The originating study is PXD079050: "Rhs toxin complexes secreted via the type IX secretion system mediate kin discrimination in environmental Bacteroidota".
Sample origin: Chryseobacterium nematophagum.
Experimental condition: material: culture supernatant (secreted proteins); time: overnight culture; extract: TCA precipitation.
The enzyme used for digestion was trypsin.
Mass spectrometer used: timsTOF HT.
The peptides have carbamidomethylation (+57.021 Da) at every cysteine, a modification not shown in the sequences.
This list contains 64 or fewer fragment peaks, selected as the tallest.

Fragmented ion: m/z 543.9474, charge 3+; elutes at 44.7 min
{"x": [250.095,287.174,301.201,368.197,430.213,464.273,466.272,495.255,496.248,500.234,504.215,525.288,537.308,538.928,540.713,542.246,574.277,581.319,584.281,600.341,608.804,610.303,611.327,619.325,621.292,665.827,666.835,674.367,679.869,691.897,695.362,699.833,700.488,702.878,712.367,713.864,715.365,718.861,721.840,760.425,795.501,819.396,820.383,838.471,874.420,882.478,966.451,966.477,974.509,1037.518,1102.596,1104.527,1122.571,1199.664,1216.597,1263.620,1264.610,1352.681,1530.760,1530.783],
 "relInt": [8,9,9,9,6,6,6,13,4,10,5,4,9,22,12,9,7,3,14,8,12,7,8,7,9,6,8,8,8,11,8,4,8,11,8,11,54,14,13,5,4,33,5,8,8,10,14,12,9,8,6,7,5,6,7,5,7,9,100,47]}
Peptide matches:
1. VTVNIHFPTVEDMK	confident, 99%
Modifications: none; Molecular formula: C73H116N18O22S; Theoretical neutral mass: 1628.8232 Da; Mass error: -1.8 ppm; Matched intensity: 38%; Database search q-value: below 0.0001; Protein match: SRPBCC domain-containing protein (D1632_03070, A0A3M7LDZ8); Protein positions: 125-138; Species: Chryseobacterium nematophagum; Neutral mass: 1628.820 Da
Explained peaks: 504.22 = y4-18, 542.25 = PTVED internal, 608.80 = y10^2, 619.33 = b11^2, 621.29 = y5, 665.83 = y11^2, 715.37 = y12^2, 819.40 = y7, 966.45 = y8, 1216.60 = y10, 1352.68 = b12, 1530.76 = y13